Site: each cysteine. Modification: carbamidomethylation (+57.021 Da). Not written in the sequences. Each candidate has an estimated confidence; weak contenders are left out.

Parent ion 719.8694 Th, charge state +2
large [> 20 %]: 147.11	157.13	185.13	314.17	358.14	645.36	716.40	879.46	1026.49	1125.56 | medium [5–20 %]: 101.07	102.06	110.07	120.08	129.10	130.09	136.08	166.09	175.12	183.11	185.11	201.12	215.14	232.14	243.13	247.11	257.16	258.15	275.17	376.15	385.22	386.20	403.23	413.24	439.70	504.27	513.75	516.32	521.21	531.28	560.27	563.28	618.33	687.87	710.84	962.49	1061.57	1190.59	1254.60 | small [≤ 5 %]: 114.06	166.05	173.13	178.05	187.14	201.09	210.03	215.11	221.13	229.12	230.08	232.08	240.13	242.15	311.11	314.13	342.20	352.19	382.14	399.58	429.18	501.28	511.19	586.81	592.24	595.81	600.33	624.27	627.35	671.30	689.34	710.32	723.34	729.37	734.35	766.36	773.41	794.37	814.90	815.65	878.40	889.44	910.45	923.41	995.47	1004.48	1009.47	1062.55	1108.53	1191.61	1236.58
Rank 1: ALEVM(ox)YAELQQK (prob. 0.99)
Modifications: oxidation on M5
Precursor mass error: +4.8 ppm
Bonds covered: 10 of 11
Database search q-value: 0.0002
Protein match: Myosin-3 (WBGene00094650, A0A2A6C1A8)
Position in protein: 1289-1300
Protein's organism: Pristionchus pacificus
Precursor neutral mass: 1437.724 Da
Annotation: 185.13 is b2+; 157.13 is a2+; 314.17 is b3+; 879.46 is y7+; 1026.49 is y8+; 716.40 is y6+; 1125.56 is y9+; 147.11 is y1+; 358.14 is int. EVM(ox)-H2O; 645.36 is y5+; 962.49 is y8-CH4SO+; 516.32 is y4+; 1254.60 is y10+; 275.17 is y2+; 563.28 is y9++; 513.75 is y8++; 136.08 is immonium Y; 129.10 is y1-H2O+; 201.12 is int. EV-CO; 413.24 is b4+; 403.23 is y3+; 258.15 is y2-NH3+; 687.87 is p-CH4SO++; 376.15 is int. EVM(ox); 247.11 is int. VM(ox); 386.20 is y3-NH3+; 560.27 is b5+; 243.13 is int. LE; 102.06 is immonium E; 130.09 is y1-NH3+; 531.28 is y9-CH4SO++; 385.22 is y3-H2O+; 215.14 is int. LE-CO; 257.16 is y2-H2O+; 101.07 is immonium Q; 1236.58 is y10-H2O+; 201.09 is int. AE; 382.14 is int. M(ox)YA; 923.41 is b8+; 723.34 is b6+; 229.12 is int. EV; 627.35 is y5-H2O+; 1108.53 is y9-NH3+; 1009.47 is y8-NH3+; 242.15 is int. LQ; 794.37 is b7+; 311.11 is int. M(ox)Y; 342.20 is int. LEV

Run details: The study's record names Caenorhabditis briggsae and Pristionchus pacificus. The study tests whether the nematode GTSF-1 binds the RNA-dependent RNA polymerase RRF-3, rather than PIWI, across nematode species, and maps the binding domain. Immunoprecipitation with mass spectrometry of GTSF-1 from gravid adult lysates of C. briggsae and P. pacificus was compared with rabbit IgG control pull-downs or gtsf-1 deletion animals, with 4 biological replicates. The sample: material: whole animals (gravid adults); genotype: wild type; treatment: IgG control (rabbit IgG); time: adult; extract: immunoprecipitation. Proteolysis: trypsin. The peptide ions were fragmented by HCD; the mass spectrometer was Q Exactive Plus.